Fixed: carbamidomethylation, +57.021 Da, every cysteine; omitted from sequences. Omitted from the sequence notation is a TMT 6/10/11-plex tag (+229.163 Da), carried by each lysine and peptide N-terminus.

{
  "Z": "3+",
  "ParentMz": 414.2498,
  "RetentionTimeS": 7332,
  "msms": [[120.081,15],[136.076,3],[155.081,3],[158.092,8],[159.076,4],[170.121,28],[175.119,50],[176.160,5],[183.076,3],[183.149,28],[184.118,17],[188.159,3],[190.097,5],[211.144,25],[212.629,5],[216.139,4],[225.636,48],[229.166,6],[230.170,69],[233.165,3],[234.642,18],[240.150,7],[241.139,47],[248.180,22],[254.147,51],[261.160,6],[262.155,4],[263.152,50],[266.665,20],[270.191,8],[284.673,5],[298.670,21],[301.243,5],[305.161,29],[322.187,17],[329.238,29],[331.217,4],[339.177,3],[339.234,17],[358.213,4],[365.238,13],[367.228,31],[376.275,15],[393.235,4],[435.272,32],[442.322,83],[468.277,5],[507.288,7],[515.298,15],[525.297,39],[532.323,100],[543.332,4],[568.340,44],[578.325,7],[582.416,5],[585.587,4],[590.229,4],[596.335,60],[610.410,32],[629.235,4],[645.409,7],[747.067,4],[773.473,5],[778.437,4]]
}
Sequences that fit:
#1 HTGALPLFR, probability 0.99
Chemical formula: C55[13C]4H94N15[15N]O13; Calculated monoisotopic mass: 1239.7291 Da; Error: -1.2 ppm; Backbone bonds with an ion: 8 of 8; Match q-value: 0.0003; From protein: Signal-induced proliferation-associated 1-like protein 3 (SIPA1L3, O60292); Taxon: Homo sapiens
Interpreted peaks:
y4	532.323
cleaved tag	230.170
b4	596.335
b3-18^2	254.147
b3^2	263.152
y1	175.119
b2-18^2	225.636
a4	568.340
b3	525.297
y3	435.272
b1	367.228
y2-17	305.161
LP-28 internal	183.149
LP internal	211.144
b4^2	298.670
y4^2	266.665
b2^2	234.642
b1^2	184.118
y2	322.187
a1	339.234
y4-17	515.298
Imm-F	120.081
y1-17	158.092
y5	645.409
b4-18	578.325
b3-18	507.288
LF internal	261.160
b2	468.277
y7	773.473
PLF internal	358.213
TG internal	159.076
LF-28 internal	233.165

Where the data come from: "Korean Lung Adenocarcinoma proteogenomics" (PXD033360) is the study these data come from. Sample source (organism): Homo sapiens. The sample: material: lung tissue; clinical group: never-smoker lung adenocarcinoma without EGFR or ALK alteration; extract: tryptic peptides, high-pH reversed-phase fraction, global proteome; fraction: 15. The proteins had been digested by trypsin. The mass spectrometer used was Q Exactive, with HCD as the fragmentation method.